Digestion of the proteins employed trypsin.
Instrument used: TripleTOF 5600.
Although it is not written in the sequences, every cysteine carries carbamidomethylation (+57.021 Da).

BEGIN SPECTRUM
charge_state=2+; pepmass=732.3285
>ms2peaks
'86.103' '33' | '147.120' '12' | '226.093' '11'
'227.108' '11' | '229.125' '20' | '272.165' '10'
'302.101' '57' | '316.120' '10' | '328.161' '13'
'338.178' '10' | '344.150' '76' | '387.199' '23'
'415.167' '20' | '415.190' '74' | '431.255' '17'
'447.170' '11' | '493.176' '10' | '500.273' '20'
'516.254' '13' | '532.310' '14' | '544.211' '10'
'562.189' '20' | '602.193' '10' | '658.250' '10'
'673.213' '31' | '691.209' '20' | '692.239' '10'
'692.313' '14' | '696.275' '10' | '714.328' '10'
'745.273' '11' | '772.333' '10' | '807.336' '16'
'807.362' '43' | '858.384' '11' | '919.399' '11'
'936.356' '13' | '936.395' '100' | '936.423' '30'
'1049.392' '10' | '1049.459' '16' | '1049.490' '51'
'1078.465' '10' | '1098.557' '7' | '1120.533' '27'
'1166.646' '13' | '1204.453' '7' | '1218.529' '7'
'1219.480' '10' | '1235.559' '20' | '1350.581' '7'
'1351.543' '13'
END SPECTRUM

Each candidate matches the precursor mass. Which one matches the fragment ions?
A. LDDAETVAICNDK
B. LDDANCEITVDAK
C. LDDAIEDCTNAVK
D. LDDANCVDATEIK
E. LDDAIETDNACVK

Choice C, LDDAIEDCTNAVK.

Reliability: 99%
Peaks accounted for: y4 = 431.255, y5 = 532.310, y7 = 807.362, y8 = 936.423, y9 = 1049.490, y10 = 1120.533, y11 = 1235.559, y12 = 1350.581, b3 = 344.150, b4 = 415.190, b7 = 772.333, y8-NH3 = 919.399, y9-H2O(2+) = 516.254, y11-NH3 = 1218.529, internal-DDA = 302.101